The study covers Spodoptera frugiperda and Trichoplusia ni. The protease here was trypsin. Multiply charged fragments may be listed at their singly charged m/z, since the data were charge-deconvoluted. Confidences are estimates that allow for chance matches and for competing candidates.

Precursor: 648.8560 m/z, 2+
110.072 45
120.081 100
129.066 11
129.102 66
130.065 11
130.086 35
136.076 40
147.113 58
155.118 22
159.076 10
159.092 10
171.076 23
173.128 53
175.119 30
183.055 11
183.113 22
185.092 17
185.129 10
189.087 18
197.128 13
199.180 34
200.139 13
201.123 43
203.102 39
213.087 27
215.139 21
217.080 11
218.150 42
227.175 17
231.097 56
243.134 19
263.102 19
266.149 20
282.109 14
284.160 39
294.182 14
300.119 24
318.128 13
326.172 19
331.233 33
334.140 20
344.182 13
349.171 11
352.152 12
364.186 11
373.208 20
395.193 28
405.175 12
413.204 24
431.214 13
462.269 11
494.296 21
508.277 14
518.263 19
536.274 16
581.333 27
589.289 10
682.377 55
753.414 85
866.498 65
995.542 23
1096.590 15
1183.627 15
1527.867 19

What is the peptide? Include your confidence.
LSTELATSYLAK (confidence 99%)

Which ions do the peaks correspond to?
y1-H2O at 129.102, y1-NH3 at 130.086, Y immonium at 136.076, y1 at 147.113, internal ST-H2O at 171.076, a2 at 173.128, b2-H2O at 183.113, internal LA at 185.129, internal ST at 189.087, y2-H2O at 200.139, b2 at 201.123, internal TE-CO at 203.102, internal TE-H2O at 213.087, internal EL-CO at 215.139, y2 at 218.150, internal TE at 231.097, internal EL at 243.134, b3-H2O at 284.160, internal STE-H2O at 300.119, internal STE at 318.128, internal TEL-H2O at 326.172, y3 at 331.233, internal TSY-H2O at 334.140, internal TEL at 344.182, internal TSY at 352.152, internal SYL at 364.186, internal LATS at 373.208, b4-H2O at 413.204, b4 at 431.214, y4 at 494.296, y5 at 581.333, y6 at 682.377, y7 at 753.414, y8 at 866.498, y9 at 995.542, y10 at 1096.590, y11 at 1183.627

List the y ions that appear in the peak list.
y1, y2, y3, y4, y5, y6, y7, y8, y9, y10 and y11.

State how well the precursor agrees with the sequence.
Taking 648.8559 as the calculated m/z, the error equals +0.1 ppm.